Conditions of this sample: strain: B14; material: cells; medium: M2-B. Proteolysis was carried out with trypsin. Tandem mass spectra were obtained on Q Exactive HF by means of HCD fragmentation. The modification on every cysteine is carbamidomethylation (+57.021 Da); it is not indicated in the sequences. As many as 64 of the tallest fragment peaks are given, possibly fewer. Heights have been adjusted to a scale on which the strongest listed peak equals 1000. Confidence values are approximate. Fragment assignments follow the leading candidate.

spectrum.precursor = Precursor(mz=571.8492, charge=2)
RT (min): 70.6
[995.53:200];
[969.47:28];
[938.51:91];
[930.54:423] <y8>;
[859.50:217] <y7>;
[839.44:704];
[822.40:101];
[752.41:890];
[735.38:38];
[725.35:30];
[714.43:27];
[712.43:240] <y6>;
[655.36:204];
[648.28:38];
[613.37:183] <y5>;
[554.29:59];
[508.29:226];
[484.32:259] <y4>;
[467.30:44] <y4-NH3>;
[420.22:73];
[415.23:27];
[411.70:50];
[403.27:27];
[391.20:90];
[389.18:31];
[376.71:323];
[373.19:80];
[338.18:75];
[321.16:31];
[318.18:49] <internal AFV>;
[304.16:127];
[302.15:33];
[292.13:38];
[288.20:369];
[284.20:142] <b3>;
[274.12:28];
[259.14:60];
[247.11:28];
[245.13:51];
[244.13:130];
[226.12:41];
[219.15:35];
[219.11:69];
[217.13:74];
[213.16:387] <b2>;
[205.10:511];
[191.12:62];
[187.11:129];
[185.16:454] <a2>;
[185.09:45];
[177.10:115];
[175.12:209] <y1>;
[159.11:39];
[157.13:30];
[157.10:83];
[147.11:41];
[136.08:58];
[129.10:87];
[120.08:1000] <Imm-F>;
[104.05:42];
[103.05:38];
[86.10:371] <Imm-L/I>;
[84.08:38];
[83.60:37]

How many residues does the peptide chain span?
The peptide has 10 residues.

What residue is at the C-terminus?
That is arginine (R).

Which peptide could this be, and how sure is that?
VLAFVEPIVR - almost certain
Probably co-isolated: FGVSPFGIYR (2+), giving b2 = 205.10, b3 = 304.16, y2 = 338.18, b4 = 391.20, y4 = 508.29, y5 = 655.36, y6 = 752.41, y7 = 839.44, y8 = 938.51, y9 = 995.53